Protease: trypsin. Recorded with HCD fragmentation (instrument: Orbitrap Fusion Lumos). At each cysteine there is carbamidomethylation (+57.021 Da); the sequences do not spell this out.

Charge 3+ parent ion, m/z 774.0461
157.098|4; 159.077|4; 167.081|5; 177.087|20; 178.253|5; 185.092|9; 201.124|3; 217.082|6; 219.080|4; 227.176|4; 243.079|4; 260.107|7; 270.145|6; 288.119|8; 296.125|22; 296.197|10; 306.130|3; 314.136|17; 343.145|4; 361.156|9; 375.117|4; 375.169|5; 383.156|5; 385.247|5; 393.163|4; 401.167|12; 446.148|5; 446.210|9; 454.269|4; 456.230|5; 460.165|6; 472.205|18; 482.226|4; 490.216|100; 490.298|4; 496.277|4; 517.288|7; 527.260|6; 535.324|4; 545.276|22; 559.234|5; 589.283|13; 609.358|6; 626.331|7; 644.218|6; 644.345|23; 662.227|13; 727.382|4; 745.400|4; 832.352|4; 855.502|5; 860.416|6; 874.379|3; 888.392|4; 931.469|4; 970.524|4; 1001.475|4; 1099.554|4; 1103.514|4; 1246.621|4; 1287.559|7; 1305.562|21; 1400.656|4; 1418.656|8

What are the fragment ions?
y2 +SA at 177.09; y3 +E at 306.13; y4 +S at 393.16; y5 +P at 490.22; y6 +V at 589.28; b2 +VC at 260.11; b3 +T at 361.16; b5 +LA at 545.28; b6 +V at 644.35; b7 +T at 745.40; b8 +D at 860.42; b9 +A at 931.47; b11 +GD at 1103.51; b13 +SD at 1305.56; b14 +I at 1418.66; y2-18 at 159.08; y3-18 at 288.12; y5-18 at 472.21; b3-18 at 343.15; b4-18 at 456.23; b5-18 at 527.26; b6-18 at 626.33; b7-18 at 727.38; b13-18 at 1287.56; b14-18 at 1400.66; int PS-28 at 157.10; int PS-18 at 167.08; int PS at 185.09; int VT at 201.12; int TD at 217.08; int II at 227.18; int PSE-18 at 296.13; int PSE at 314.14; int GDSD at 375.12; int CTL at 375.17; int TLAV at 385.25; int PSES at 401.17; int CTLA at 446.21

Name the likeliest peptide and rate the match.
  VCTLAVTDAGDSDIILSVPSESA, probability 99%